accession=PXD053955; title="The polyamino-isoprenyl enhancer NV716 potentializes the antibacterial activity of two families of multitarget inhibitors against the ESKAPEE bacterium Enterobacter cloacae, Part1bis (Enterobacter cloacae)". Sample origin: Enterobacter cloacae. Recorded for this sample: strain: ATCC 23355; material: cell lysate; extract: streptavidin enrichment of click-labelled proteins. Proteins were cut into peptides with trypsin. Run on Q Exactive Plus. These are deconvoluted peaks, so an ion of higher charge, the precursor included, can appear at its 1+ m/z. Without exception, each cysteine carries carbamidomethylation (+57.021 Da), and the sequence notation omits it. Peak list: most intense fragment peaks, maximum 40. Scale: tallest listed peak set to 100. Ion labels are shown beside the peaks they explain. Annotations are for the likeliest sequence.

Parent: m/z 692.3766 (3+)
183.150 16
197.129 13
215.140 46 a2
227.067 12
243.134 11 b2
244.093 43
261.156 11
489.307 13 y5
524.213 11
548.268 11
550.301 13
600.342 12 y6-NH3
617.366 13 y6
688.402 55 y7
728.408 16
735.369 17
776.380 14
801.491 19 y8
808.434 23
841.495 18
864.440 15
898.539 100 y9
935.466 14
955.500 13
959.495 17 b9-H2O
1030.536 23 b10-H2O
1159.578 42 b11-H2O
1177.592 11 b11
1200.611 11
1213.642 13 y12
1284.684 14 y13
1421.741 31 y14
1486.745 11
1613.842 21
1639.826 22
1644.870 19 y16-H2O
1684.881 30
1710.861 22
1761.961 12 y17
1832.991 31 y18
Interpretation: ELAVQIHADAEPLAQATGLK - 99%
Mods: none; Mass error: +1.0 ppm; Matched intensity: 56%; Cleavages seen: 10 of 19; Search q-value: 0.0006; Residues whose order the peaks leave open: E1-L2, V4-I6, D9-E11, A16-K20